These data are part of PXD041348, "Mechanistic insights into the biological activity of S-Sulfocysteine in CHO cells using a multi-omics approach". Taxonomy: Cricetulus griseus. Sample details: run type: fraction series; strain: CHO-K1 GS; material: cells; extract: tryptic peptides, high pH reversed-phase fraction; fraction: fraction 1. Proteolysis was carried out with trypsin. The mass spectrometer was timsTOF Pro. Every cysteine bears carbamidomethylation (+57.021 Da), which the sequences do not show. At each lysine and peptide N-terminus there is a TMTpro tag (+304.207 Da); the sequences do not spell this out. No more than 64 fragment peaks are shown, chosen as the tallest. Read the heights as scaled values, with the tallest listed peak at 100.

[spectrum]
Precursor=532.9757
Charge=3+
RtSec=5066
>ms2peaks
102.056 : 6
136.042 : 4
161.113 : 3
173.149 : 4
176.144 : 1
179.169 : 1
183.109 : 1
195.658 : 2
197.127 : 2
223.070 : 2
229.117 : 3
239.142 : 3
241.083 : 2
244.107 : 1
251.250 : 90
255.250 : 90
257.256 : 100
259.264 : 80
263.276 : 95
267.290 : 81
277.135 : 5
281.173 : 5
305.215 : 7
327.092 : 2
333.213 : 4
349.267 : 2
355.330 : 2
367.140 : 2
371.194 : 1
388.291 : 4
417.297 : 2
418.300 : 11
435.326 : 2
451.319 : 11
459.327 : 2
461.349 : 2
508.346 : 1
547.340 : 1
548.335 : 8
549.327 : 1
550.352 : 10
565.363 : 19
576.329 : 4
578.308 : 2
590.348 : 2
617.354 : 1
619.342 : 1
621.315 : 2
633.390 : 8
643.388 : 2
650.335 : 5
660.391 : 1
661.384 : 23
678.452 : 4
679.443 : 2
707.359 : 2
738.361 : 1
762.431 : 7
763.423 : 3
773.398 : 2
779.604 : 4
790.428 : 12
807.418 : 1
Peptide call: IDQEELNK [high]
Modifications: only the fixed ones; Calculated monoisotopic mass: 1595.9016 Da; Neutral mass: 1595.905 Da; Order not fixed by the main ion series: D2-Q3
Fragment assignments: E immonium (102.056), cleaved tag (305.215), b_1 (418.300), y_1 (451.319), y_2-NH3 (548.335), y_2 (565.363), a_3 (633.390), b_3 (661.384), y_3 (678.452), a_4 (762.431), b_4-NH3 (773.398), b_4 (790.428)